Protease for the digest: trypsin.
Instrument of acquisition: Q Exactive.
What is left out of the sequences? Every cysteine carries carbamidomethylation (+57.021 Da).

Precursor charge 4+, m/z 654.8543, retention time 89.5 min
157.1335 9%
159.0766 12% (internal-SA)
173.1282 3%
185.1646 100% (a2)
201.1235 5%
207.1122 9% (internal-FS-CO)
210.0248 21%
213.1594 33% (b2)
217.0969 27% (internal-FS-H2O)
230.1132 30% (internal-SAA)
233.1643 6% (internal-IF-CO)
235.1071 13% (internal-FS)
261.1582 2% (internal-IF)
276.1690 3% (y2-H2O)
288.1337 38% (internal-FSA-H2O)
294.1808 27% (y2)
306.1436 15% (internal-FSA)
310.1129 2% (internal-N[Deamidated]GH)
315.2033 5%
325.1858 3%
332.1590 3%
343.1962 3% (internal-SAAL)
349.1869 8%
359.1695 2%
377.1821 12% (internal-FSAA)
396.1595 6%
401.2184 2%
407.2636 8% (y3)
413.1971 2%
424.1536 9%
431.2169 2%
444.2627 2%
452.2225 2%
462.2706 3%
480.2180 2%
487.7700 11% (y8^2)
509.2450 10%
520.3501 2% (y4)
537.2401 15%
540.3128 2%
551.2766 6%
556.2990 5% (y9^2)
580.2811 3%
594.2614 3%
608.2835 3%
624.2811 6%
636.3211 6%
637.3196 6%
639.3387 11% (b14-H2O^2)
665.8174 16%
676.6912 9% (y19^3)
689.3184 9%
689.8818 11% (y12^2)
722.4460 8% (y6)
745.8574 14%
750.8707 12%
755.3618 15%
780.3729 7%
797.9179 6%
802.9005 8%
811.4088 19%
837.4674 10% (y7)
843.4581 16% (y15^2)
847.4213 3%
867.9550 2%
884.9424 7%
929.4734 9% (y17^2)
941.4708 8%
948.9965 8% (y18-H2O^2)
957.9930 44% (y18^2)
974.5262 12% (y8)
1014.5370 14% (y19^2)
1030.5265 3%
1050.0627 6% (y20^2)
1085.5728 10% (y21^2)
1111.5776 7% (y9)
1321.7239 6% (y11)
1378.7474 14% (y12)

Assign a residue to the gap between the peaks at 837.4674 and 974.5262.
The gap comes to 137.0588. The residue that fits is histidine (H), residue mass 137.0589.

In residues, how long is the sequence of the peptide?
It contains 25 residues.

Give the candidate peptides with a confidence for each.
VIFSAALGGN[Deamidated]GHIGPIHHDTTLIFK (95%)

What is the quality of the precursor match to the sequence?
The computed m/z is 654.8538; the error is therefore +0.8 ppm.

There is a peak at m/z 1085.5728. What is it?
The peak at m/z 1085.5728 belongs to y21^2, i.e. the last 21 residues (AALGGNGHIGPIHHDTTLIFK), charge 2+.

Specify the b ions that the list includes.
b2.

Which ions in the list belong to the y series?
y2, y3, y4, y6, y7, y8, y9, y11, y12, y15, y17, y18, y19, y20 and y21.